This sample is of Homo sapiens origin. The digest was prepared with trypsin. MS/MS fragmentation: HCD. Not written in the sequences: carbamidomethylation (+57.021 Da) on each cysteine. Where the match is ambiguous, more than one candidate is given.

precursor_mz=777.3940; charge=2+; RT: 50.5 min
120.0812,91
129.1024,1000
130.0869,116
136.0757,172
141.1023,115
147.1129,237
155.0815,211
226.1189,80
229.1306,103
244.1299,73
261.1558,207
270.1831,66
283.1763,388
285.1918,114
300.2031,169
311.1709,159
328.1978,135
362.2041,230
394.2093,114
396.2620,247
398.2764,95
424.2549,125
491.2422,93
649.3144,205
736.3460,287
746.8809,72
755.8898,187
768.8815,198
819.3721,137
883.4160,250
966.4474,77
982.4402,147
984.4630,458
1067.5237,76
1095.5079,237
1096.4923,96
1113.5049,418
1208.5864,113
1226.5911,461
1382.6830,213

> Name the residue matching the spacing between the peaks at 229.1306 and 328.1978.
gap=99.0672; residue=valine (V); residue mass=99.0684

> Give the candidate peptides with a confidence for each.
[Carbamyl]-KGVLETFSGTETNK
Assignment confidence: 99%
Next best: none in contention

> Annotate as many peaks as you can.
F immonium: 120.0812
y1-H2O: 129.1024
y1-NH3: 130.0869
y1: 147.1129
b2: 229.1306
y2-NH3: 244.1299
y2: 261.1558
int(GVL): 270.1831
a3: 300.2031
b3-NH3: 311.1709
b3: 328.1978
y3: 362.2041
b4-NH3: 424.2549
y4: 491.2422
y6: 649.3144
y7: 736.3460
parent-NH3^2: 768.8815
y8: 883.4160
y9-H2O: 966.4474
y9: 984.4630
y10: 1113.5049
y11-H2O: 1208.5864
y11: 1226.5911
y13: 1382.6830